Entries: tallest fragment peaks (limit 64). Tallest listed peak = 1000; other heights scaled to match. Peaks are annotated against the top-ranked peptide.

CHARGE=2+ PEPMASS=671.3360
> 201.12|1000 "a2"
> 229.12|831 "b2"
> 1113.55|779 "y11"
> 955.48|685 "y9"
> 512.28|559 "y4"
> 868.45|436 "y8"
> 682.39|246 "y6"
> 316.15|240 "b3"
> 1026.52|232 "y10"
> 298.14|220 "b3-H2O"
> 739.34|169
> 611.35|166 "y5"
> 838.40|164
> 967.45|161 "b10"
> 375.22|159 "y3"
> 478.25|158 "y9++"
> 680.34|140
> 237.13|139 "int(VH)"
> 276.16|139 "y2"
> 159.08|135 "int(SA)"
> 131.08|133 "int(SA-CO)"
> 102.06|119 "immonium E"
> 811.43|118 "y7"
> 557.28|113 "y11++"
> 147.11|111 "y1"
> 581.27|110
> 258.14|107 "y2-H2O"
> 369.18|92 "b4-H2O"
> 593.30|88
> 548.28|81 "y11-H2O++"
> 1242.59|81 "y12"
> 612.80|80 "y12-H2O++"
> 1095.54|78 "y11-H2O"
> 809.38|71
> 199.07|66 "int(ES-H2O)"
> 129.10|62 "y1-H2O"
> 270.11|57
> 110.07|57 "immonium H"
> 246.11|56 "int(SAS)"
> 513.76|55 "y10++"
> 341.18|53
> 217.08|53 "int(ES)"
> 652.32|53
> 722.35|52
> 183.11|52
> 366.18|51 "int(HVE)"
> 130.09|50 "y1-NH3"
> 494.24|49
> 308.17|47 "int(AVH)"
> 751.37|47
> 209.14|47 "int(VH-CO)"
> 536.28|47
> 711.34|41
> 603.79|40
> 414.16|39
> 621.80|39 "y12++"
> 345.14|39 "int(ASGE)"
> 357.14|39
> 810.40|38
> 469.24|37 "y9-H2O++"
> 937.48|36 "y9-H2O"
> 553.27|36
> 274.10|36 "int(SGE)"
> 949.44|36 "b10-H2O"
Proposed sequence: VESASGEAVHVEK 0.99
PTMs: none
Molecular formula: C56H92N16O22
Theoretical neutral mass: 1340.6572 Da
Precursor error: +0.2 ppm
Explained intensity: 86%
Bond coverage: 12 of 12
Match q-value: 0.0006
Measured neutral mass: 1340.657 Da

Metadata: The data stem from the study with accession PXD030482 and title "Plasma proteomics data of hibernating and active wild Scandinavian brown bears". Organism: Ursus arctos arctos. EDTA plasma denatured with deoxycholate, reduced, alkylated, 50K MWCO filtration, permeate trypsin digested, StageTip desalted; nanoLC (C18, 60 min gradient) Q Exactive HF, data-dependent top-20 HCD, positive mode. Digested with trypsin. The measurements used Q Exactive HF as the mass spectrometer and HCD for fragmentation.